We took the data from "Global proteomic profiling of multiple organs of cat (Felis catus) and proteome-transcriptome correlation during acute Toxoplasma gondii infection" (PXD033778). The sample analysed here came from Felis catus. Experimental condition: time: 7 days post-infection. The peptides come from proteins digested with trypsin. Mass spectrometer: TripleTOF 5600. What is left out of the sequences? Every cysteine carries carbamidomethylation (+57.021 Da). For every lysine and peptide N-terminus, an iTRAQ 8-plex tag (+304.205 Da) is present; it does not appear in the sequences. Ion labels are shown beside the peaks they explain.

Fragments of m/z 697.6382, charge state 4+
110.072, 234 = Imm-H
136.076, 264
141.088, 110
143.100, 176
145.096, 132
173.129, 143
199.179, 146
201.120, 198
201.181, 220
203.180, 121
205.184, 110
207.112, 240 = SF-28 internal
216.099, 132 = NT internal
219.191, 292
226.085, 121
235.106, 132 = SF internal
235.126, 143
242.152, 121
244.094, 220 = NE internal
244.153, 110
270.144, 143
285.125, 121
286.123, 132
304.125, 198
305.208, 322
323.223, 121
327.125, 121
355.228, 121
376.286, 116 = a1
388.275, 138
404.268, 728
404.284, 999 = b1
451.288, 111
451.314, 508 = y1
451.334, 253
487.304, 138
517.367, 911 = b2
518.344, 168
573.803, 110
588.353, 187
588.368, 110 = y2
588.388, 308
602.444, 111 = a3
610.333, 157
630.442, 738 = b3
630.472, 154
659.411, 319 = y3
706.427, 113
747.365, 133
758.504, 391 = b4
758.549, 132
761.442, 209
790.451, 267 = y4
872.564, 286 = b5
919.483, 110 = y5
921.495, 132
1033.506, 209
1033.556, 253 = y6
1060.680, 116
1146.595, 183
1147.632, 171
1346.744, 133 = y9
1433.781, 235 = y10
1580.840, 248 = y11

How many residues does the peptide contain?
Number of residues: 19.

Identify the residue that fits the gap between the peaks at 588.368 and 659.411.
Measured gap 71.043 versus residue mass 71.037: a match to alanine (A).

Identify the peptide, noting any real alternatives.
VLLQNTSFFSSLLNEMAHK
Match confidence: 99%

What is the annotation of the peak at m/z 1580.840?
m/z 1580.840 is identified as y11, representing the last 11 residues (FSSLLNEMAHK), charge 1+.

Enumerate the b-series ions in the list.
b1, b2, b3, b4 and b5.

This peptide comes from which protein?
Importin N-terminal domain-containing protein (IPO11, A0ABI7YJ41), residues 798 to 816.

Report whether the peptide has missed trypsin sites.
No.